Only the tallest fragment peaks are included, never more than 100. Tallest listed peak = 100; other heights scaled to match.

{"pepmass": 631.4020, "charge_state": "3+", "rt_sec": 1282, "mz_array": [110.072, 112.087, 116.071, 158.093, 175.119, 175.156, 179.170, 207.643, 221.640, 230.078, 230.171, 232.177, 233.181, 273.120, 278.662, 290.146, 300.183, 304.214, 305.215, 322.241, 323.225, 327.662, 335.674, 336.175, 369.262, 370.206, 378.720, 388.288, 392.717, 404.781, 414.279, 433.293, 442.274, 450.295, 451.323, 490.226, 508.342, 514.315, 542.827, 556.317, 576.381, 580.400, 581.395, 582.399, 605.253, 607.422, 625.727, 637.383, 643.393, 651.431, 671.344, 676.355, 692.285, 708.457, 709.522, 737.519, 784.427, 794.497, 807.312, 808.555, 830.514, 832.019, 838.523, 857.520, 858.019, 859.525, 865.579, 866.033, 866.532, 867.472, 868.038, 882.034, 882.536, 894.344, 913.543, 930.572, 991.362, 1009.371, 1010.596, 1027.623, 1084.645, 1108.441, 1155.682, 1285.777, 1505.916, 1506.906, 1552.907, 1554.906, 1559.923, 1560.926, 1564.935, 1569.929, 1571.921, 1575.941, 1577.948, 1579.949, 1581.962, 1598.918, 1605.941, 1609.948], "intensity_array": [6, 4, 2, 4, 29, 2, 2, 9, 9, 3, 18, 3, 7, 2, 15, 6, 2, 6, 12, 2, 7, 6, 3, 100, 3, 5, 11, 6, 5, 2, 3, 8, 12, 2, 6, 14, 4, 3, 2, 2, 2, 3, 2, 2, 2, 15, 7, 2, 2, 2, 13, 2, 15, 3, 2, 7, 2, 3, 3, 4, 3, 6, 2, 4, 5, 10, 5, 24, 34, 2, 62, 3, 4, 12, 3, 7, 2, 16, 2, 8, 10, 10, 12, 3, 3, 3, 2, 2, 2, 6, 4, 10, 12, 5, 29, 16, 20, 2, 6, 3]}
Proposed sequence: [TMTpro]-K[TMTpro]AGPPPEK[TMTpro]R
Assignment confidence: 99%
Mods: a TMTpro tag on the N-terminus, a TMTpro tag on K1 and a TMTpro tag on K8 | Molecular formula: C67[13C]21H149N17[15N]6O21 | Monoisotopic mass: 1891.1825 Da | Mass error: +0.9 ppm | Explained intensity: 19% | Backbone bonds with an ion: 6 of 8 | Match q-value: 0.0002 | Source protein: Heterogeneous nuclear ribonucleoprotein U-like protein 1 (HNRNPUL1, Q9BUJ2) | Residues: 600-608 | Neutral mass: 1891.184 Da | Residues the ladder does not order: P5-E7
Peak labels:
ion	m/z
y1+	175.119
y2+	607.422
y2++	304.214
y5+	930.572
y6+	1027.623
y6++	514.315
y7+	1084.645
y7++	542.827
y8+	1155.682
b1+	737.519
b1++	369.262
b2+	808.555
b2++	404.781
b3+	865.579
b3++	433.293
b7+	1285.777
b7++	643.393
y1-NH3+	158.093
y5-NH3+	913.543
y6-NH3+	1010.596
a1+	709.522
p-NH3+++	625.727
imm(R-NH3)	112.087
intact tag	305.215

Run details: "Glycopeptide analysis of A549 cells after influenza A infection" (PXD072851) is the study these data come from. The sample: organism: Homo sapiens; influenza A virus; strain: A549; material: cells; fraction: F14. Digested with trypsin. Dissociation method: HCD.